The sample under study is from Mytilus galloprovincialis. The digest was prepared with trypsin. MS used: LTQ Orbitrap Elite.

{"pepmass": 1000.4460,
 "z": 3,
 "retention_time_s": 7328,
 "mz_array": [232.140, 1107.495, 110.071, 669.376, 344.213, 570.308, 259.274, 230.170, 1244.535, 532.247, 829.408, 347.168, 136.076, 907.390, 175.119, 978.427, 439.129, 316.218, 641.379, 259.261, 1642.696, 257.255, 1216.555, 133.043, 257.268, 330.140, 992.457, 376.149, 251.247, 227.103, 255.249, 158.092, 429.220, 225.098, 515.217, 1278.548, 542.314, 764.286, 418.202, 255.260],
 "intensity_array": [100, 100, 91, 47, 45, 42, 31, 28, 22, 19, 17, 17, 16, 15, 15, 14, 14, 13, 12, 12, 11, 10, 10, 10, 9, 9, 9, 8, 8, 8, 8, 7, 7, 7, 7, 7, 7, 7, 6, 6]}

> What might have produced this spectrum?
- [TMT6plex]-NPEVC[Carbamidomethyl]YDHIGC[Carbamidomethyl]FSNVAPYDNAN[Deamidated]GR	almost certain

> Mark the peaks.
{"imm(H)": 110.071, "imm(C(cam))": 133.043, "imm(Y)": 136.076, "y1-NH3": 158.092, "y1": 175.119, "int(PE)": 227.103, "tag ion": 230.170, "y2": 232.140, "a1": 316.218, "y3-NH3": 330.140, "b1": 344.213, "y3": 347.168, "int(PYD)": 376.149, "y4": 418.202, "int(C[Carbamidomethyl]YD)": 439.129, "y5-NH3": 515.217, "y5": 532.247, "a3": 542.314, "b3": 570.308, "a4": 641.379, "b4": 669.376, "int(PEVC[Carbamidomethyl]YD)": 764.286, "b5": 829.408, "y8": 907.390, "y9": 978.427, "b7": 1107.495, "y15": 1642.696}

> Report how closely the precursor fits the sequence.
We calculate m/z 1000.4465, so the error is -0.5 ppm.